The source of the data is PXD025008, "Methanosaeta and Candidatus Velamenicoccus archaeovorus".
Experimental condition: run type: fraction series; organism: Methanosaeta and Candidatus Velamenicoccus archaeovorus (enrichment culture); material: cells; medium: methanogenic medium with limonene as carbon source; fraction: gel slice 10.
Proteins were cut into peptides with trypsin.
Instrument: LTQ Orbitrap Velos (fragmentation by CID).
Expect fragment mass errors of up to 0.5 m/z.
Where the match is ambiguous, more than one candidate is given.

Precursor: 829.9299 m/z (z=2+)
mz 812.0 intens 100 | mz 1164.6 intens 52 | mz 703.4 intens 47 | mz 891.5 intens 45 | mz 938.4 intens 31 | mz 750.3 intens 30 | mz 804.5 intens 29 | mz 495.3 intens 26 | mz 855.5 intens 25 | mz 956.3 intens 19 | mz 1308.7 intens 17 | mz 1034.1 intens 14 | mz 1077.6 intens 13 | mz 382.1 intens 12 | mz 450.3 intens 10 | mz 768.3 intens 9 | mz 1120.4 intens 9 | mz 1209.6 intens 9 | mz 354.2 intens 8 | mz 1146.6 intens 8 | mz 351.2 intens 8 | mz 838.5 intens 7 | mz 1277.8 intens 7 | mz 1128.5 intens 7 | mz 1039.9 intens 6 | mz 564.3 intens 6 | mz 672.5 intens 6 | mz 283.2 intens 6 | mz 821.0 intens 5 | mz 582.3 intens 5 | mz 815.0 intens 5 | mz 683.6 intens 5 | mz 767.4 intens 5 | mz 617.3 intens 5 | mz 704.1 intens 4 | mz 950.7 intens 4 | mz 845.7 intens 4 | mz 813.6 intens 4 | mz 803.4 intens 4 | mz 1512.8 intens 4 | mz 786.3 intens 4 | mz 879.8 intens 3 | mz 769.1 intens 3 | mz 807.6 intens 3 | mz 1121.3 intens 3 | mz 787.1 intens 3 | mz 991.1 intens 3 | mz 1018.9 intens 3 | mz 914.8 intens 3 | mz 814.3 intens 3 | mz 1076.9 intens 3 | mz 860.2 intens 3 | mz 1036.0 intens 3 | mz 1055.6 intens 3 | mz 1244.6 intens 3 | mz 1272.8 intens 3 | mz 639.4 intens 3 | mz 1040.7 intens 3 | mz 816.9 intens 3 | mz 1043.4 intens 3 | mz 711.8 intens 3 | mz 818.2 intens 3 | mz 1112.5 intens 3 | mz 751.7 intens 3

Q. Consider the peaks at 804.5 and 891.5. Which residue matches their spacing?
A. Taking the difference yields 87.0, in agreement with serine (S), residue mass 87.0.

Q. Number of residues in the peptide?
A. Residue count: 16.

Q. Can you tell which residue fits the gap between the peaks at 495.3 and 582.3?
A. The gap equals 87.0 and corresponds to serine (S), which has a residue mass of 87.0.

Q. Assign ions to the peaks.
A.
351.2,y3 +GFK
450.3,y4 +V
703.4,y7 +PGV
804.5,y8 +T
891.5,y9 +S
1077.6,y10 +W
1164.6,y11 +S
639.4,y12^2 +I
283.2,b3 +(pyro)-QGN
382.1,b4 +V
495.3,b5 +I
582.3,b6 +S
768.3,b7 +W
855.5,b8 +S
956.3,b9 +T
1209.6,b12 +PGV
1308.7,b13 +V
1512.8,b15 +GF
1146.6,y11-H2O
564.3,b6-H2O
750.3,b7-H2O
838.5,b8-NH3
938.4,b9-H2O
354.2,a4
821.0,parent-H2O^2

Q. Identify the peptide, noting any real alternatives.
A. (pyro)-QGNVISWSTPGVVGFK
Confidence in the match: confident, 99%